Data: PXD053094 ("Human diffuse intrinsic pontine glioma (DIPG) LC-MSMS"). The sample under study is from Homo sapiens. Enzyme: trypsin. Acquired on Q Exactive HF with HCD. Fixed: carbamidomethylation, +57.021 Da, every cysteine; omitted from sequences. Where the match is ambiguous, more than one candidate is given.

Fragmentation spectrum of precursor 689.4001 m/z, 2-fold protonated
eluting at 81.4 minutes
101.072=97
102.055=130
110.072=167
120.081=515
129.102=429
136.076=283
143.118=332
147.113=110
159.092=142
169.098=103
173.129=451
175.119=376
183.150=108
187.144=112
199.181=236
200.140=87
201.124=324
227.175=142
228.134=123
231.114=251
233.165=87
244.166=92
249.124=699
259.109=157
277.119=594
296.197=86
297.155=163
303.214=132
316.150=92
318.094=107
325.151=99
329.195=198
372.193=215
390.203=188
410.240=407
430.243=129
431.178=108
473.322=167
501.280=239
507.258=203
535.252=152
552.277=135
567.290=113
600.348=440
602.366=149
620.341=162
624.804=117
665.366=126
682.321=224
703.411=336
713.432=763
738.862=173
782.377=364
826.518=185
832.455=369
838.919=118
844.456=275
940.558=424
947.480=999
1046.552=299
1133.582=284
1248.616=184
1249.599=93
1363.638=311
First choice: LGN[Ammonia-loss]GINIIVATPGR [moderate]
Peaks accounted for:
m/z 175.119: y(1)
m/z 329.195: y(3)
m/z 430.243: y(4)
m/z 501.280: y(5)
m/z 600.348: y(6)
m/z 713.432: y(7)
m/z 826.518: y(8)
m/z 940.558: y(9)
m/z 325.151: b(4)
m/z 552.277: b(6)
m/z 665.366: b(7)
m/z 535.252: b(6)-NH3
m/z 143.118: a(2)
m/z 297.155: a(4)